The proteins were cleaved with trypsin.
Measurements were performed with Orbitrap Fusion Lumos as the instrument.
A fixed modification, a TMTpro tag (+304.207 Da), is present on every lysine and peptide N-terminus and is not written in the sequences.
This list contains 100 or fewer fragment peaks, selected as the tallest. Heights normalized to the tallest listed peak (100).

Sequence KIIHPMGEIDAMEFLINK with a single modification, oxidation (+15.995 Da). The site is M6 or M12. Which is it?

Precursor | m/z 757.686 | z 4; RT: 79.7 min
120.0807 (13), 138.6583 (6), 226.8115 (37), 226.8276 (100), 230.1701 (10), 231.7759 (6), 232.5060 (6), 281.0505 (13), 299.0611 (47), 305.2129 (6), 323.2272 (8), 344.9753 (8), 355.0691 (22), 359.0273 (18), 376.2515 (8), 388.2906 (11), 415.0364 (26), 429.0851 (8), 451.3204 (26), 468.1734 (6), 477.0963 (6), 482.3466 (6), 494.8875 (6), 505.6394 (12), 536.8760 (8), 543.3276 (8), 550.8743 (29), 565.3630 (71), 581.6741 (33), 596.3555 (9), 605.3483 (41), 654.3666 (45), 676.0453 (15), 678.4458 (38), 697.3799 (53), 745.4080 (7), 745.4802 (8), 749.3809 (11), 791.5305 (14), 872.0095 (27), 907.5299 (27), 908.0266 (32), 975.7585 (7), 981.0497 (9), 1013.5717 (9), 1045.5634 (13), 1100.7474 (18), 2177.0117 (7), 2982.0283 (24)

The modification is assigned to M12: KIIHPMGEIDAM[Oxidation]EFLINK. Take b10+++ at 581.6741, b11+++ at 605.3483 and b10++ at 872.0095: this evidence fits M12 and not M6.

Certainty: 0.99
Assignments: 120.08 [imm. F] | 305.21 [whole tag] | 451.32 [y1] | 482.35 [b3++] | 505.64 [b8+++] | 543.33 [b9+++] | 550.87 [b4++] | 565.36 [y2] | 581.67 [b10+++] | 605.35 [b11+++] | 654.37 [b12+++] | 678.45 [y3] | 697.38 [b13+++] | 791.53 [y4] | 872.01 [b10++] | 907.53 [b11++] | 908.03 [b11++ 13C] | 981.05 [b12++] | 1045.56 [b13++] | 1100.75 [b4]